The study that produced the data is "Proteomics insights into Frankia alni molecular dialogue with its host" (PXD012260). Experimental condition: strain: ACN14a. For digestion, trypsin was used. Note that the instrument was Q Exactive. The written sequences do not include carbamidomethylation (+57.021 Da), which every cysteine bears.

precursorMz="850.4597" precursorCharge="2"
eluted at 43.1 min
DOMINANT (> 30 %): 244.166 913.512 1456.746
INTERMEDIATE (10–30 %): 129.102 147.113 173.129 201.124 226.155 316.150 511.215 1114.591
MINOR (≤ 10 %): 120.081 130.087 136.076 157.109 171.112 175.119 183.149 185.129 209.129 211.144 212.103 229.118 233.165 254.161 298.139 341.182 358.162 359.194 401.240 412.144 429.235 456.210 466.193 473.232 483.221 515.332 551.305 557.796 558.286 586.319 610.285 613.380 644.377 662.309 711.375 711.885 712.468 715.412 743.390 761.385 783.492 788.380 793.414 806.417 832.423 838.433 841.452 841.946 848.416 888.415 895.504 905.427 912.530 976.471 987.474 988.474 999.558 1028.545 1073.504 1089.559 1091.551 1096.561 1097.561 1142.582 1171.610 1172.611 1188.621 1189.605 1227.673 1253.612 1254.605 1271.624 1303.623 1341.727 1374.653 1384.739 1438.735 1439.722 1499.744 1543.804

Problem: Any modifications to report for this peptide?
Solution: No modifications to list.

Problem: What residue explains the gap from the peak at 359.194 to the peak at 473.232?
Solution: Delta = 114.038; match: asparagine (N) (residue mass 114.043).

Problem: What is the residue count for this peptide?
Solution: 15 residues long.

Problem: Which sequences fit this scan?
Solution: RPLFVVAESDLNDPK (90%)

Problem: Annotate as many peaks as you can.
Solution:
mz,ion
147.11,y1
244.17,y2
359.19,y3
473.23,y4
586.32,y5
788.38,y7
1543.80,y14
254.16,b2
613.38,b5
783.49,b7
912.53,b8
999.56,b9
1114.59,b10
557.80,b10++
1227.67,b11
1341.73,b12
1456.75,b13
129.10,y1-H2O
130.09,y1-NH3
226.16,y2-H2O
341.18,y3-H2O
456.21,y4-NH3
895.50,b8-NH3
1097.56,b10-NH3
1438.74,b13-H2O
1439.72,b13-NH3
841.45,p-H2O++
841.95,p-NH3++
171.11,int(VA)
183.15,int(PL-CO)
201.12,int(DL-CO)
211.14,int(PL)
229.12,int(DL)
298.14,int(SDL-H2O)
316.15,int(SDL)
120.08,Imm-F